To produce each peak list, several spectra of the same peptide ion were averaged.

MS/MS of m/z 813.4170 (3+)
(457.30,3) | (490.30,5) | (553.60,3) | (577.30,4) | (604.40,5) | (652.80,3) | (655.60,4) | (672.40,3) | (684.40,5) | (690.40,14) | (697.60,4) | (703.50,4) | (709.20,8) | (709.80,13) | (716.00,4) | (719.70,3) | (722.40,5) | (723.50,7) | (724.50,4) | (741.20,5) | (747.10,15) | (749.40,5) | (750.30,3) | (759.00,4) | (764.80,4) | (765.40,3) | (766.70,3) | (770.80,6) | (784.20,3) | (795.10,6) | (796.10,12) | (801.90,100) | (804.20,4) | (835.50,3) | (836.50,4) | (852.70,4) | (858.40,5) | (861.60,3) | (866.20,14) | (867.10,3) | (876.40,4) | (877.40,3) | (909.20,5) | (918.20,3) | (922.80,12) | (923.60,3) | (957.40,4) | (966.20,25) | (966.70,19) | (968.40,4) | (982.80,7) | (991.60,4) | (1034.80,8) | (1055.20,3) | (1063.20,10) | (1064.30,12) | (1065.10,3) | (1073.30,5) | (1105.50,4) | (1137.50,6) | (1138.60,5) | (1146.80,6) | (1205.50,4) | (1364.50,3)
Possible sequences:
#1 EALGHSIAQLNAQHNHLFYFK [50%]
#2 EALGHSIAQLNAQHNHIFYFK [50%]
Peak labels, taking the likeliest candidate:
y3	457.30
b6-H2O	577.30
y4	604.40
y10^2	652.80
b7-H2O or y17^3	690.40
y11^2	709.80
y19^3	747.10
b16^2	861.60
y14^2	866.20
y15^2	922.80
y16^2	966.20
y7	968.40
b18^2	991.60
y18^2	1063.20
b19-H2O^2	1064.30
y8	1105.50
b12	1205.50

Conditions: In terms of species, the sample is from Rattus norvegicus. Spectra were acquired by CID fragmentation. Fragment masses are of low resolution, good to about 0.5 m/z.